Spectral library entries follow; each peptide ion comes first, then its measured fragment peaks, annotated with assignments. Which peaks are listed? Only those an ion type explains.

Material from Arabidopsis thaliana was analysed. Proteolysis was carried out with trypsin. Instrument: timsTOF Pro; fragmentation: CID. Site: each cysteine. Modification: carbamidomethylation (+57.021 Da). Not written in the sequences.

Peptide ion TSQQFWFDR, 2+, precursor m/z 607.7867
317.148 [68] b3
385.691 [69] y5²⁺
437.223 [365] y3
504.747 [282] y7-H2O²⁺
505.237 [114] y7-NH3²⁺
564.282 [67] a5
592.287 [235] b5
598.785 [240] precursor-H2O²⁺
623.304 [763] y4
770.371 [999] y5
881.406 [244] y6-NH3
898.435 [747] y6
1009.463 [108] y7-NH3
1026.496 [166] y7
Confidence: almost certain